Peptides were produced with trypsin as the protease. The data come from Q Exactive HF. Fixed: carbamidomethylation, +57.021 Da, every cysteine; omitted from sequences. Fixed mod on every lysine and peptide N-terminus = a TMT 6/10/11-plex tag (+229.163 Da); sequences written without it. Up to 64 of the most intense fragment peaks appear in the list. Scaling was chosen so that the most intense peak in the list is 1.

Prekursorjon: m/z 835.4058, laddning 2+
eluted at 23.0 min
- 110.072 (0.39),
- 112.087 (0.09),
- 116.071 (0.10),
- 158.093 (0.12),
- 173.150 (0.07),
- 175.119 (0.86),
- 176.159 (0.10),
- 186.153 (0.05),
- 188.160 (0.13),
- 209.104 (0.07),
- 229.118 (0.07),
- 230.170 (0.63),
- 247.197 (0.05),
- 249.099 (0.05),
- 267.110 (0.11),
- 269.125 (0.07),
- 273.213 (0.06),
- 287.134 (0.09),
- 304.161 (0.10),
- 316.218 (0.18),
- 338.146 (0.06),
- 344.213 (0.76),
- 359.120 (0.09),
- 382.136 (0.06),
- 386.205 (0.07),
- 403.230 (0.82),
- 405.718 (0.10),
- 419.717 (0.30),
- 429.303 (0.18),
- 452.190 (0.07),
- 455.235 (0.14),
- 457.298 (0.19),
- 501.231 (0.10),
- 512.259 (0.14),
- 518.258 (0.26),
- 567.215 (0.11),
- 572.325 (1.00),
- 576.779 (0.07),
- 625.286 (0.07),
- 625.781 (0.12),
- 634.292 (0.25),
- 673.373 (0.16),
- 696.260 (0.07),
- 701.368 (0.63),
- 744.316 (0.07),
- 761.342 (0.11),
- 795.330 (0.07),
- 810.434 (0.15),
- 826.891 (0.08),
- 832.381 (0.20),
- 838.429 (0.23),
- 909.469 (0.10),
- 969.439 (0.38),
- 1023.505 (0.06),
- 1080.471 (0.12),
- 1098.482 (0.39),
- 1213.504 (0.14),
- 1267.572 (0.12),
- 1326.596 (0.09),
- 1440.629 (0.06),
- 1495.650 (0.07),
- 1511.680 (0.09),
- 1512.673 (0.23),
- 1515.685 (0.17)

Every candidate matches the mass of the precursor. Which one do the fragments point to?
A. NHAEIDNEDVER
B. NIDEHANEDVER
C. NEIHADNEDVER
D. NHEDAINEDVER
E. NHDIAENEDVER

Choice B, NIDEHANEDVER. The b and y ions that match come to 14 for A, 22 for B, 14 for C, 14 for D and 14 for E.

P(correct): 99%
Interpreted peaks: imm. H (110.072), imm. R-NH3 (112.087), y1-NH3 (158.093), y1 (175.119), int. HA (209.104), int. ID (229.118), intact tag (230.170), int. EH-H2O (249.099), int. EH (267.110), y2-NH3 (287.134), y2 (304.161), a1 (316.218), int. EHA (338.146), b1 (344.213), int. NED (359.120), int. DEH (382.136), y3-NH3 (386.205), y3 (403.230), a2 (429.303), int. EHAN (452.190), b6^2 (455.235), b2 (457.298), y4-NH3 (501.231), b7^2 (512.259), y4 (518.258), b3 (572.325), b8^2 (576.779), b9-H2O^2 (625.286), b9-NH3^2 (625.781), b9^2 (634.292), a4 (673.373), b4 (701.368), y6-NH3 (744.316), y6 (761.342), a5 (810.434), precursor-NH3^2 (826.891), y7 (832.381), b5 (838.429), b6 (909.469), y8 (969.439), b7 (1023.505), y9-H2O (1080.471), y9 (1098.482), y10 (1213.504), b9 (1267.572), y11 (1326.596)